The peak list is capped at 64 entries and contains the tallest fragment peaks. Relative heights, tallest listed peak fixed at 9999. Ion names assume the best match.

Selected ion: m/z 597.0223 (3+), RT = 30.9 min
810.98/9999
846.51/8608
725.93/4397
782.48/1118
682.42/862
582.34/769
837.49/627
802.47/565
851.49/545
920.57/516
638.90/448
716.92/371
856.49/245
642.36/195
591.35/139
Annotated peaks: y6 at 582.34, y9 +PLK at 920.57, y12^2+ +SLR at 638.90, y13^2+ +S at 682.42, y14^2+ +S at 725.93, y15^2+ +L at 782.48, y16^2+ +G at 810.98, y17^2+ +A at 846.51, y14-H2O^2+ at 716.92, y16-NH3^2+ at 802.47, y17-H2O^2+ at 837.49, precursor-NH3^3+ at 591.35
First choice: PAGLSSSLRPLKPAAAPR
How sure: 0.90
Runners-up: none found
PTMs: none; Chemical formula: C79H137N25O22; Calculated monoisotopic mass: 1788.0370 Da; Mass error: +4.5 ppm; Explained intensity: 97%; Cleavages seen: 8 of 17; Order not shown by the fragments: S7-R9, P10-K12, P13-R18

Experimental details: Taxon: Arabidopsis thaliana. Protease: trypsin. Acquisition was done on Q Exactive.